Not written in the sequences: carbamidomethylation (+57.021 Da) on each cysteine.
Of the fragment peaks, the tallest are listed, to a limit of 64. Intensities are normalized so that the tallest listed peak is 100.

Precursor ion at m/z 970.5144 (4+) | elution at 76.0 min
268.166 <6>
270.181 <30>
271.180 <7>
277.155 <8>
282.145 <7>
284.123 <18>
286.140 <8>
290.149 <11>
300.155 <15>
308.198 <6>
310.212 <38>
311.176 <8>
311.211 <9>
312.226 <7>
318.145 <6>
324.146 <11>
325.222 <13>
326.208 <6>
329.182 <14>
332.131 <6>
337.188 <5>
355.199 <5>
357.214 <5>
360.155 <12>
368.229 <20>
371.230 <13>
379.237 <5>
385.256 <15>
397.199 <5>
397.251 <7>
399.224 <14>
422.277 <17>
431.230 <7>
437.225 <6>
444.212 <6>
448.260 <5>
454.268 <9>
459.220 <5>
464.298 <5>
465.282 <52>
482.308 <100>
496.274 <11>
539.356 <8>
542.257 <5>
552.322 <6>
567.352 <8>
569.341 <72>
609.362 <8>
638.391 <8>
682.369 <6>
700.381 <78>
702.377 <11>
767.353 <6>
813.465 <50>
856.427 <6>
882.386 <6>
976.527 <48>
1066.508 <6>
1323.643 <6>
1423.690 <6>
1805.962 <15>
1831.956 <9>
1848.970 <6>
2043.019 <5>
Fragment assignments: 385.256 is y3 | 482.308 is y4 | 569.341 is y5 | 700.381 is y6 | 813.465 is y7 | 976.527 is y8 | 1848.970 is y16 | 270.181 is b3 | 399.224 is b4 | 496.274 is b5 | 609.362 is b6 | 368.229 is y3-NH3 | 464.298 is y4-H2O | 465.282 is y4-NH3 | 682.369 is y6-H2O | 1831.956 is y16-NH3 | 371.230 is a4 | 277.155 is internal YL | 282.145 is internal SPP | 284.123 is internal GEP | 286.140 is internal LDG | 300.155 is internal IGE | 308.198 is internal PPI | 310.212 is internal PIV | 324.146 is internal WH | 329.182 is internal SGLA | 357.214 is internal IVSG | 360.155 is internal PDF | 454.268 is internal PIVSG | 567.352 is internal PIVSGL
Rank 1: VIGEPIVSGLALDGSWLWHPDFVTAAK(+43.01)YLMSPPIR
Probability correct: 0.30

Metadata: The digestion used trypsin. The data were collected using HCD fragmentation.